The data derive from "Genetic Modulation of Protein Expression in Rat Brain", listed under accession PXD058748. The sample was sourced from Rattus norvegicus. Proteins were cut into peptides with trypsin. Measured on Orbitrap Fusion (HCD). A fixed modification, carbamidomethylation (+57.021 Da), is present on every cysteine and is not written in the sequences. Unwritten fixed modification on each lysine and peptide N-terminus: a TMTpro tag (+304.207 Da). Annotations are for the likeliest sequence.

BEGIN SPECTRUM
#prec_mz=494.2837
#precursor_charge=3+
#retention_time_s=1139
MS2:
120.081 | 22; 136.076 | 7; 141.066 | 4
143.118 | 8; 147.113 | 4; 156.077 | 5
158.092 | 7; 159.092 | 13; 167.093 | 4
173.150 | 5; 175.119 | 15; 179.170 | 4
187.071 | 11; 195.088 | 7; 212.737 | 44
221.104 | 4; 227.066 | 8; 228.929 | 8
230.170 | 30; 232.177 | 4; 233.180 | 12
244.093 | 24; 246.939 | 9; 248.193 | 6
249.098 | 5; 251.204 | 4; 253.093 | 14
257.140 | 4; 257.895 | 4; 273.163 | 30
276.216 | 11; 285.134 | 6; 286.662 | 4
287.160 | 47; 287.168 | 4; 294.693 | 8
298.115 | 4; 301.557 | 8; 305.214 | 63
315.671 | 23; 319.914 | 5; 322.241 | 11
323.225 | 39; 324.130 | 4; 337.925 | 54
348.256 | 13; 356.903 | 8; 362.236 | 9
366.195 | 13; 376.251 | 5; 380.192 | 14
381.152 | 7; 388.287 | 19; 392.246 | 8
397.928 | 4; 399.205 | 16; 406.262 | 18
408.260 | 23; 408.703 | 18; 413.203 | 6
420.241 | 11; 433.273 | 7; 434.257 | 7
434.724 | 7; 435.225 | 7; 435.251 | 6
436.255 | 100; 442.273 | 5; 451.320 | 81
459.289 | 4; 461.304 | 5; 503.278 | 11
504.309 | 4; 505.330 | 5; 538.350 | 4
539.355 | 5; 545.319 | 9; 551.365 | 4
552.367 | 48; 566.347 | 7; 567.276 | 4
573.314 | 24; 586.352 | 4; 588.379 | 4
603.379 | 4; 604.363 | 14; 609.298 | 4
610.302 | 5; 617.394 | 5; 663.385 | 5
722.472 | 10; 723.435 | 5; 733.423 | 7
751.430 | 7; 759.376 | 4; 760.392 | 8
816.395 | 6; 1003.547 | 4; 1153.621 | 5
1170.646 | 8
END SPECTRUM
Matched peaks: GEG internal at 244.093, b2(2+) at 287.160, whole tag at 305.214, b3(2+) at 315.671, HGE internal at 324.130, b4(2+) at 380.192, HGEG internal at 381.152, a1 at 408.260, b5(2+) at 408.703, b1 at 436.255, y1 at 451.320, a2 at 545.319, y2 at 552.367, b2 at 573.314, y4 at 722.472, b4 at 759.376, b5 at 816.395
Peptide call: MHGEGLTK, firm
PTMs: only the fixed ones
Chemical formula: C52[13C]14H111N13[15N]4O18S
Error: -4.9 ppm
Share of listed intensity explained: 40%
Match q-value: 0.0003
Source protein: ST8 alpha-N-acetyl-neuraminide alpha-2,8-sialyltransferase 3 (St8sia3, G3V8D0)
Protein positions: 366-373
Order not fixed by the main ion series: none